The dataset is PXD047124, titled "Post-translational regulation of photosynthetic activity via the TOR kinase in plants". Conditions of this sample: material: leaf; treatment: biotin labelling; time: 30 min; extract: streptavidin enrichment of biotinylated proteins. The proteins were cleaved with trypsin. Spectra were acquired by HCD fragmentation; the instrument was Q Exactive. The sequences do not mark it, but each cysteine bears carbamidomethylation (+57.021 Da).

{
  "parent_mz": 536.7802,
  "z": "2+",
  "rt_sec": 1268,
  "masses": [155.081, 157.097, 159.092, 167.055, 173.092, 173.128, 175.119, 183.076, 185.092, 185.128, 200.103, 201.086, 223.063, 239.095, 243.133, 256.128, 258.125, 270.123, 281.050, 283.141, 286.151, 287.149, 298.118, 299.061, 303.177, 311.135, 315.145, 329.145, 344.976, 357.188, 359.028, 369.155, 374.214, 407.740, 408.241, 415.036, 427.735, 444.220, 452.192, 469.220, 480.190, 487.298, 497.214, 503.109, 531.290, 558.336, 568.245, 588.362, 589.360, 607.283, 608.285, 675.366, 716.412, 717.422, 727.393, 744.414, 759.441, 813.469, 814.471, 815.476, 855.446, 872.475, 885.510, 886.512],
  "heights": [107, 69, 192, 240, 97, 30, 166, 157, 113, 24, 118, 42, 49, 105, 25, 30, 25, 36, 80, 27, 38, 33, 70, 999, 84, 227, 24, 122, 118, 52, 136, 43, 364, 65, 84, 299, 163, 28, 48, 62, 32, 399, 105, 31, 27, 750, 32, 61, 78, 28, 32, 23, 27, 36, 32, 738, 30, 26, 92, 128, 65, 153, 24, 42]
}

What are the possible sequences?
EAQWALAQR
How sure: 99%
Could also be: none found

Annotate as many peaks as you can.
558.34 = y5, 744.41 = y6, 487.30 = y4, 374.21 = y3, 311.14 = b3-H2O, 159.09 = W immonium, 175.12 = y1, 183.08 = b2-H2O, 872.48 = y7, 329.15 = b3, 200.10 = AQ internal, 497.21 = b4-H2O, 173.09 = a2, 303.18 = y2, 855.45 = y7-NH3, 357.19 = y3-NH3, 201.09 = b2, 286.15 = y2-NH3, 287.15 = QW-CO internal, 568.25 = b5-H2O, 727.39 = y6-NH3, 258.13 = WA internal, 315.15 = QW internal, 185.13 = AL internal